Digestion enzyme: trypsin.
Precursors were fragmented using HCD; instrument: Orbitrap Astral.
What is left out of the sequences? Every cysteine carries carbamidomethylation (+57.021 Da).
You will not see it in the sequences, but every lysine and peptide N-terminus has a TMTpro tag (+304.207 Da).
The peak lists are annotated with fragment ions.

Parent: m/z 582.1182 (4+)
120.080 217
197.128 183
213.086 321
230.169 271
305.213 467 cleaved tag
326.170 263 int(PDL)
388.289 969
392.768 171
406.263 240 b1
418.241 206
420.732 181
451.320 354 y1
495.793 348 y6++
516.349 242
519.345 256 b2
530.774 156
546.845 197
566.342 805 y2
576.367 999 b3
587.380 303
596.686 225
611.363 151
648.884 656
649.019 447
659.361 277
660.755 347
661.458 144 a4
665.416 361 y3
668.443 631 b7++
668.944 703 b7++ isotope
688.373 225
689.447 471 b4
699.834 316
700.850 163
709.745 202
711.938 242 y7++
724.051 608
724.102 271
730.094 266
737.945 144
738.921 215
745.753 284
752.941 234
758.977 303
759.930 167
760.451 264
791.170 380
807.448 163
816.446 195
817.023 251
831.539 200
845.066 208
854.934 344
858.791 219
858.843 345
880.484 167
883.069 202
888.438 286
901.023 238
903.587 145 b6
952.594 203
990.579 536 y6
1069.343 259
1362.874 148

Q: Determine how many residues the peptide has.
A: Peptide length = 13 residues.

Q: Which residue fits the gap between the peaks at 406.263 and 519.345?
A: Observed difference: 113.082. Matching residue: leucine or isoleucine (L/I). Residue mass: 113.084.

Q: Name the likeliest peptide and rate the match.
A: TIGILTKPDLVDK (almost certain, 99%)

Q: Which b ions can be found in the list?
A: b1, b2, b3, b4, b6 and b7.

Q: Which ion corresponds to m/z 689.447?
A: The identity of the m/z 689.447 peak is b4: the first 4 residues (TIGI), charge 1+.